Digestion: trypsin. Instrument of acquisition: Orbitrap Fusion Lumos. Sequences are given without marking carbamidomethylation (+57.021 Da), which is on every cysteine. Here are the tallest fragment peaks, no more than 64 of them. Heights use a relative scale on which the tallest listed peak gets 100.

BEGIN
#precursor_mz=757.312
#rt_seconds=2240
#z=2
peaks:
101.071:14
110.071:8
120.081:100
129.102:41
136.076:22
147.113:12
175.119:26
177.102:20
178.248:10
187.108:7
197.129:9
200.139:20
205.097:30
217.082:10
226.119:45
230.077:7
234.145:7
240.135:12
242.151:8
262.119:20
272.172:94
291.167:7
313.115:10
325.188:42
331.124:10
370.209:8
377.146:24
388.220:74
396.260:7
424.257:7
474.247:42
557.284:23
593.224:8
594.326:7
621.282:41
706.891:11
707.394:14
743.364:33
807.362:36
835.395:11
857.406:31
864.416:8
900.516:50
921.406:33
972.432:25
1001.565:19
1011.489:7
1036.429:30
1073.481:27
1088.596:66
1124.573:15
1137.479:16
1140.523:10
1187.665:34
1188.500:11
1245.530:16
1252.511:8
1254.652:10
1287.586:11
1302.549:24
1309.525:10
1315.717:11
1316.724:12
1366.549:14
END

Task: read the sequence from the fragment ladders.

The uncharged mass of the precursor at m/z 757.312 (2+) is 1512.609 Da.

y ions read from the C-terminal end; the starting point is water plus a proton (19.018):
y1 175.119: +156.101 = R
y2 272.172: +97.053 = P
y? 474.247: +202.075 = a gap (could be A + M, or D + S, in either order)
y? 621.282: +147.035 = M(+15.99)
y? 807.362: +186.080 = W
y? 921.406: +114.044 = N
y? 1036.429: +115.023 = D
y? 1137.479: +101.050 = T
y? 1252.511: +115.032 = D
y? 1309.525: +57.014 = G
y? 1366.549: +57.024 = G
Gap from the last y ion to MH+: 147.07 = F

We read the b series from the N-terminus, starting from a proton (1.007):
b2 205.097: +204.090 = a gap (could be F + G, in either order)
b3 262.119: +57.022 = G
b4 377.146: +115.027 = D
b6 593.224: +216.078 = a gap (could be D + T, or E + S, in either order)

What the steps support is FGGDTDNWM[Oxidation](202.075 Da)PR; they leave the rest open.

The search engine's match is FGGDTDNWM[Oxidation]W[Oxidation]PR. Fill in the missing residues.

202.075: W[Oxidation], 202.074 by calculation
Whole peptide: calculated 1512.609 Da, measured 1512.609.

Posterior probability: 0.90
Peak identities: 120.081 (immonium F); 175.119 (y1+); 177.102 (a2+); 205.097 (b2+); 230.077 (int GGD); 262.119 (b3+); 272.172 (y2+); 313.115 (int TDN-H2O); 331.124 (int TDN); 377.146 (b4+); 474.247 (y3+); 557.284 (y4-CH4SO+); 593.224 (b6+); 621.282 (y4+); 743.364 (y5-CH4SO+); 807.362 (y5+); 857.406 (y6-CH4SO+); 921.406 (y6+); 972.432 (y7-CH4SO+); 1036.429 (y7+); 1073.481 (y8-CH4SO+); 1137.479 (y8+); 1188.500 (y9-CH4SO+); 1245.530 (y10-CH4SO+); 1252.511 (y9+); 1302.549 (y11-CH4SO+); 1309.525 (y10+); 1366.549 (y11+)